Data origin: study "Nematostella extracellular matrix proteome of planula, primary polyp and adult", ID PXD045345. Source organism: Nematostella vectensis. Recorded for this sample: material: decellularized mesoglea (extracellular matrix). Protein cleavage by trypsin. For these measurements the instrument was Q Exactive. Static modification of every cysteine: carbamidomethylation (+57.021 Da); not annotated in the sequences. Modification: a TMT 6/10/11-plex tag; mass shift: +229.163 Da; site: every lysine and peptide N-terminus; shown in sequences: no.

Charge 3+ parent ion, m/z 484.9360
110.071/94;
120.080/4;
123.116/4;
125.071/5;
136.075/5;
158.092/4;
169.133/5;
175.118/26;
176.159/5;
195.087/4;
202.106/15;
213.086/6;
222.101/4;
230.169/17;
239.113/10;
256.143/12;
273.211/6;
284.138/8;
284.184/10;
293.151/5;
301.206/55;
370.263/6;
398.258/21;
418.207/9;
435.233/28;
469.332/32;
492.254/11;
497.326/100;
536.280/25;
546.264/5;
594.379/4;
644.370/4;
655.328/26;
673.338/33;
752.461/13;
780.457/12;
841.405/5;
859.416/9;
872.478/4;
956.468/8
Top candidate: APVPWHTPYR, 99%
Formula: C67[13C]4H102N17[15N]O15; Calculated monoisotopic mass: 1451.7877 Da; Share of listed intensity explained: 86%; Bonds covered: 8 of 9; Observed mass: 1451.786 Da; Stretches of unproven order: P8-Y9
Peak annotations:
mz,ion
110.071,immonium H
136.075,immonium Y
158.092,y1-NH3
175.118,y1
230.169,tag ion
239.113,int(HT)
256.143,int(PW-CO)
273.211,a1
284.138,int(PW)
301.206,b1
370.263,a2
398.258,b2
418.207,y3-NH3
435.233,y3
469.332,a3
497.326,b3
536.280,y4
594.379,b4
655.328,y5-H2O
673.338,y5
752.461,a5
780.457,b5
841.405,y6-H2O
859.416,y6
956.468,y7